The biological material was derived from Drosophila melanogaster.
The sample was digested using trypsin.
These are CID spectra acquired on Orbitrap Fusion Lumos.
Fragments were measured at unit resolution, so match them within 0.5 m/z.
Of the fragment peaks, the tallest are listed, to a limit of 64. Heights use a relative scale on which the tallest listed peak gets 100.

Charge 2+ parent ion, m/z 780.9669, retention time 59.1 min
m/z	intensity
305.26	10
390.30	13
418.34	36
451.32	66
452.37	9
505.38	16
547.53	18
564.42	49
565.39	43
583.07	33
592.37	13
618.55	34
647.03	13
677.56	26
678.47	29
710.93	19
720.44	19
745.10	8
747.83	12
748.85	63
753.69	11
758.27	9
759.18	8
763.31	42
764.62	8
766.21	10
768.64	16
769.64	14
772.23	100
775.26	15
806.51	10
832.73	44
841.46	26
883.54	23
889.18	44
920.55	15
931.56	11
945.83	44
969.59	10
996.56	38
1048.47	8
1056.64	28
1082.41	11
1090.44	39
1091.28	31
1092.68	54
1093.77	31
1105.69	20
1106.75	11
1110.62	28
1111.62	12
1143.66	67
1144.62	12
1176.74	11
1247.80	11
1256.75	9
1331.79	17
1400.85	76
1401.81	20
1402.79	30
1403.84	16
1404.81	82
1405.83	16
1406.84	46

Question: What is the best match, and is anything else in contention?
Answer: [TMTpro]-ISSQYLNK[TMTpro], probability 0.99

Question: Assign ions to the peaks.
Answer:
390.30	a_1
418.34	b_1
451.32	y_1
452.37	y_1 M+1
505.38	b_2
564.42	a_3
565.39	y_2
592.37	b_3
678.47	y_3
720.44	b_4
772.23	p-H2O++
841.46	y_4
883.54	b_5
969.59	y_5
996.56	b_6
1056.64	y_6
1110.62	b_7
1111.62	b_7 M+1
1143.66	y_7
1144.62	y_7 M+1

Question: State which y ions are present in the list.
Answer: y1, y2, y3, y4, y5, y6 and y7.

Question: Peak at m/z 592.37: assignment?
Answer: The ion observed at m/z 592.37 is b_3. It represents the first 3 residues (ISS), charge 1+.

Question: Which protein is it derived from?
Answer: Protein nervous wreck (nwk, X2JAU8), residues 60 to 67.

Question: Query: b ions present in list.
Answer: b1, b2, b3, b4, b5, b6 and b7.